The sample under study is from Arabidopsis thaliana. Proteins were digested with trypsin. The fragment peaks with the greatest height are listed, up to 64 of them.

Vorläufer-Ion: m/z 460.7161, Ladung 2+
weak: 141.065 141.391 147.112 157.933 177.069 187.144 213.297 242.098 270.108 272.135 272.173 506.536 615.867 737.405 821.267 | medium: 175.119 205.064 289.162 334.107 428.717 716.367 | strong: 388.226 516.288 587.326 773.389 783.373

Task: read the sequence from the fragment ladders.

The neutral mass is 919.418 Da for the 2+ precursor at m/z 460.7161.

Reading from the C-terminal end, the y series starts at water plus a proton (19.018):
y1 175.119: +156.101 = R
y2 289.162: +114.043 = N
y3 388.226: +99.064 = V
y4 516.288: +128.062 = Q
y5 587.326: +71.038 = A
y6 716.367: +129.041 = E
y7 773.389: +57.022 = G
From the last y ion to the intact peptide (MH+): 147.04 = M(+15.99)

For the b series, read from the N-terminus and start from a proton (1.007):
b2 205.064: +204.057 = perhaps C + T, or G + M(+15.99) (order unknown)
b3 334.107: +129.043 = E

This spectrum was matched to M[Oxidation]GEAQVNR, which has a computed mass of 919.418 Da.

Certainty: 99%
Fragment ions: y1 +R 175.119, y2 +N 289.162, y3 +V 388.226, y4 +Q 516.288, y5 +A 587.326, y6 +E 716.367, y7 +G 773.389, b2 +M[Oxidation]G 205.064, b3 +E 334.107, y2-NH3 272.135, b2-CH4SO 141.065, b3-CH4SO 270.108, a2 177.069, precursor-CH4SO++ 428.717